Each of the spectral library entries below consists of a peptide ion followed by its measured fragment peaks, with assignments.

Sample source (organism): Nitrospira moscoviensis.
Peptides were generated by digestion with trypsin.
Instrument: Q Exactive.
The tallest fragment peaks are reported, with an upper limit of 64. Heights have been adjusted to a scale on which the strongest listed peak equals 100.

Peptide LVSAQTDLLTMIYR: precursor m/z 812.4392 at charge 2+
112.075 [13]
120.080 [18]
129.102 [23]
130.065 [20]
130.085 [6]
131.081 [19] int(SA-CO)
133.059 [6]
136.075 [19] immonium Y
143.117 [19]
147.112 [8]
155.080 [9]
159.075 [23] int(SA)
159.090 [34]
171.112 [14]
175.118 [47] y1
176.102 [7]
183.148 [8]
185.164 [100] a2
187.106 [7] int(VS)
200.102 [8] int(AQ)
201.122 [12] int(DL-CO)
212.102 [7]
213.086 [8]
213.159 [45] b2
229.117 [12] int(DL)
240.133 [10]
268.164 [7]
272.123 [11]
282.180 [20] b3-H2O
285.086 [19]
287.133 [18] int(SAQ)
300.154 [8]
300.190 [17] b3
302.112 [34]
321.155 [8] y2-NH3
338.181 [15] y2
343.159 [10]
353.216 [10] b4-H2O
415.199 [9]
442.227 [7]
451.266 [10] y3
582.304 [17] y4
664.304 [45]
672.312 [12]
683.352 [36] y5
716.358 [7]
779.333 [33]
786.504 [9]
796.435 [30] y6
878.396 [19]
909.518 [41] y7
1014.616 [13]
1024.546 [31] y8
1025.535 [18]
1026.520 [7]
1113.681 [13]
1125.590 [55] y9
1139.511 [12]
1184.720 [12]
1210.541 [12]
1236.630 [9] y10-NH3
1253.649 [22] y10
1324.685 [11] y11
1411.721 [39] y12
Certainty: 0.99

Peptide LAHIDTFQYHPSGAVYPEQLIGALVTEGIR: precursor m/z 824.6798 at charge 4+
227.101 [29] int(PE)
242.148 [11] int(QL)
244.092 [4]
244.128 [18]
258.108 [4] int(EQ)
313.150 [4] int(PSGA)
322.186 [29] b3
327.165 [4]
337.150 [6] int(PEQ-H2O)
338.180 [4]
343.161 [5]
345.223 [21] y3
355.160 [60] int(PEQ)
412.217 [4] int(PSGAV)
435.271 [10] b4
450.238 [12]
468.244 [6] int(PEQL)
474.266 [9] y4
506.778 [5]
550.294 [8] b5
565.273 [7]
575.315 [23] y5
674.380 [35] y6
678.313 [6]
680.294 [5]
727.346 [7]
755.873 [4]
769.871 [21] b14^2+
781.344 [9]
787.466 [19] y7
795.379 [4]
805.402 [9]
808.874 [7]
819.402 [48] b15^2+
828.428 [6]
858.501 [18] y8
886.941 [11]
894.420 [4]
899.458 [15]
900.478 [8]
900.933 [62] b16^2+
914.558 [7]
915.522 [100] y9
926.467 [6] b8
991.475 [11]
1012.544 [20]
1013.980 [14] b18^2+
1028.606 [33] y10
1048.498 [14]
1078.017 [13] b19^2+
1089.531 [8] b9
1100.655 [7]
1125.622 [4]
1134.547 [5] b20^2+
1141.699 [10] y11
1145.518 [5]
1162.553 [12]
1196.665 [5]
1226.595 [13] b10
1258.603 [5]
1367.616 [4]
1517.690 [4]
1637.789 [5] b15
1800.841 [8] b16
Certainty: 0.99